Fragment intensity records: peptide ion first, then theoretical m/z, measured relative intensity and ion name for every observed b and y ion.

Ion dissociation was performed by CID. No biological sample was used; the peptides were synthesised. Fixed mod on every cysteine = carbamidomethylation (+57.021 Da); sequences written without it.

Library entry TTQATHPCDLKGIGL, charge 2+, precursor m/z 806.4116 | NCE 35
302.207   10 (y3)
331.161   7 (b3)
358.221   2 (y7²⁺)
359.229   22 (y4)
402.198   33 (b4)
438.236   5 (y8²⁺)
449.198   35 (b8²⁺)
487.324   116 (y5)
503.246   34 (b5)
555.292   60 (y10²⁺)
563.253   37 (b10²⁺)
600.408   263 (y6)
627.301   60 (b11²⁺)
640.305   319 (b6)
641.335   203 (y12²⁺)
655.812   406 (b12²⁺)
705.364   175 (y13²⁺)
712.354   1000 (b13²⁺)
715.435   82 (y7)
737.358   145 (b7)
740.864   228 (b14²⁺)
755.888   28 (y14²⁺)
875.466   34 (y8)
897.388   57 (b8)
972.518   738 (y9)
1012.415   408 (b9)
1109.577   158 (y10)
1125.499   326 (b10)
1210.625   84 (y11)
1253.594   204 (b11)
1281.662   58 (y12)
1310.616   12 (b12)
1409.721   15 (y13)
1423.700   5 (b13)

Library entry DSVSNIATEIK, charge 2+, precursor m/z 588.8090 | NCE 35
203.066   23 (b2)
260.197   86 (y2)
281.166   1 (y5²⁺)
302.135   42 (b3)
389.167   131 (b4)
389.239   131 (y3)
438.245   13 (y8²⁺)
487.779   138 (y9²⁺)
490.287   329 (y4)
503.210   24 (b5)
531.295   37 (y10²⁺)
561.324   599 (y5)
616.294   123 (b6)
674.408   198 (y6)
687.331   111 (b7)
788.378   324 (b8)
788.451   324 (y7)
875.483   1000 (y8)
917.421   69 (b9)
974.552   121 (y9)
1030.505   142 (b10)
1061.584   9 (y10)

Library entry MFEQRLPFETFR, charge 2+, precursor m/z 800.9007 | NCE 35
279.116   24 (b2)
322.187   17 (y2)
398.703   25 (y6²⁺)
403.205   8 (b6²⁺)
408.159   29 (b3)
423.235   307 (y3)
455.245   9 (y7²⁺)
525.266   18 (b8²⁺)
533.296   31 (y8²⁺)
536.217   22 (b4)
552.278   49 (y4)
589.787   99 (b9²⁺)
597.325   1000 (y9²⁺)
640.311   36 (b10²⁺)
661.846   27 (y10²⁺)
692.318   251 (b5)
699.346   41 (y5)
713.845   9 (b11²⁺)
735.380   24 (y11²⁺)
796.399   260 (y6)
805.403   32 (b6)
902.455   14 (b7)
909.483   339 (y7)
1049.524   114 (b8)
1065.584   6 (y8)
1178.566   337 (b9)
1279.614   44 (b10)
1426.682   101 (b11)
1469.754   1 (y11)

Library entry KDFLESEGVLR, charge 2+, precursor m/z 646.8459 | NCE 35
244.129   179 (b2)
287.171   10 (y5²⁺)
288.203   79 (y2)
317.166   7 (b5²⁺)
387.271   49 (y3)
391.198   137 (b3)
395.209   8 (y7²⁺)
425.203   8 (b7²⁺)
444.293   423 (y4)
451.751   11 (y8²⁺)
453.714   30 (b8²⁺)
503.248   22 (b9²⁺)
504.282   179 (b4)
525.285   41 (y9²⁺)
573.336   231 (y5)
582.798   42 (y10²⁺)
633.324   239 (b5)
660.367   913 (y6)
720.356   64 (b6)
789.410   1000 (y7)
849.399   141 (b7)
902.494   565 (y8)
906.420   35 (b8)
1005.489   112 (b9)
1049.563   766 (y9)
1118.573   133 (b10)
1164.589   978 (y10)

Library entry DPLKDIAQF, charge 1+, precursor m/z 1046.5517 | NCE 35
326.171   44 (b3)
365.182   2 (y3)
454.266   98 (b4)
569.293   91 (b5)
593.293   6 (y5)
682.377   256 (b6)
721.388   129 (y6)
753.414   344 (b7)
834.472   97 (y7)
881.473   477 (b8)
931.525   1000 (y8)

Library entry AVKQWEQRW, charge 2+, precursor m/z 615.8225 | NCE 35
205.097   32 (y1)
214.137   1 (b4²⁺)
299.208   43 (b3)
307.176   2 (b5²⁺)
361.198   85 (y2)
402.693   3 (y5²⁺)
427.266   233 (b4)
435.727   10 (b7²⁺)
466.722   13 (y6²⁺)
489.257   386 (y3)
513.778   358 (b8²⁺)
530.770   1000 (y7²⁺)
580.304   106 (y8²⁺)
618.299   7 (y4)
742.388   115 (b6)
804.379   555 (y5)
870.447   25 (b7)
932.437   538 (y6)
1026.548   17 (b8)
1060.532   84 (y7)

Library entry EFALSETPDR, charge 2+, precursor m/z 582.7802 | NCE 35
175.119   10 (y1)
277.118   43 (b2)
290.146   5 (y2)
348.155   93 (b3)
387.199   373 (y3)
409.206   29 (y7²⁺)
444.725   103 (y8²⁺)
461.239   116 (b4)
488.246   406 (y4)
518.259   28 (y9²⁺)
548.271   74 (b5)
617.289   275 (y5)
677.314   69 (b6)
704.321   1000 (y6)
778.362   64 (b7)
817.405   180 (y7)
875.415   3 (b8)
888.442   160 (y8)
990.441   10 (b9)
1035.510   10 (y9)

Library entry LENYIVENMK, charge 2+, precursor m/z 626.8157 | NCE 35
243.134   287 (b2)
278.153   76 (y2)
357.177   167 (b3)
367.199   6 (y6²⁺)
392.196   238 (y3)
448.731   3 (y7²⁺)
505.752   67 (y8²⁺)
520.240   353 (b4)
521.239   581 (y4)
570.274   41 (y9²⁺)
620.307   840 (y5)
633.324   67 (b5)
732.393   190 (b6)
733.391   932 (y6)
861.435   100 (b7)
896.455   294 (y7)
975.478   33 (b8)
1010.498   1000 (y8)
1106.519   43 (b9)
1139.540   47 (y9)

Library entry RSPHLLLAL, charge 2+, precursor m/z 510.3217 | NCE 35
203.139   31 (y2)
239.630   24 (b4²⁺)
244.140   5 (b2)
296.172   195 (b5²⁺)
316.223   34 (y3)
340.229   6 (y6²⁺)
341.193   2 (b3)
352.714   582 (b6²⁺)
388.755   22 (y7²⁺)
409.256   921 (b7²⁺)
429.307   23 (y4)
432.271   4 (y8²⁺)
444.774   1000 (b8²⁺)
478.252   79 (b4)
542.391   12 (y5)
591.336   95 (b5)
679.450   3 (y6)
704.420   168 (b6)
776.503   7 (y7)
817.504   57 (b7)
863.535   1 (y8)
888.541   15 (b8)

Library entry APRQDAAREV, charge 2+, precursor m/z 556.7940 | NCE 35
169.097   12 (b2)
247.129   2 (y2)
284.646   4 (b5²⁺)
320.164   21 (b6²⁺)
325.198   58 (b3)
403.230   72 (y3)
433.733   260 (b8²⁺)
453.257   44 (b4)
472.749   167 (y8²⁺)
474.267   58 (y4)
498.254   379 (b9²⁺)
521.275   65 (y9²⁺)
545.304   913 (y5)
568.284   1000 (b5)
639.321   89 (b6)
660.331   75 (y6)
710.358   142 (b7)
788.390   136 (y7)
866.459   10 (b8)

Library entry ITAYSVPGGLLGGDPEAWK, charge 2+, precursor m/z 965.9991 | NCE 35
286.176   12 (b3)
333.192   15 (y2)
404.229   22 (y3)
449.239   13 (b4)
533.272   14 (y4)
536.271   8 (b5)
543.285   4 (y10²⁺)
600.306   28 (y12²⁺)
630.325   130 (y5)
635.340   174 (b6)
648.833   8 (y13²⁺)
698.367   12 (y14²⁺)
732.393   5 (b7)
741.883   5 (y15²⁺)
745.352   16 (y6)
789.414   16 (b8)
802.373   55 (y7)
846.436   24 (b9)
858.933   16 (y17²⁺)
859.394   153 (y8)
909.457   19 (y18²⁺)
959.520   1 (b10)
972.479   24 (y9)
1072.604   35 (b11)
1085.563   21 (y10)
1129.625   14 (b12)
1142.584   24 (y11)
1186.647   12 (b13)
1199.605   21 (y12)
1296.658   1000 (y13)
1301.674   34 (b14)
1395.727   26 (y14)
1398.726   7 (b15)
1482.759   36 (y15)
1527.769   13 (b16)
1598.806   15 (b17)
1784.885   8 (b18)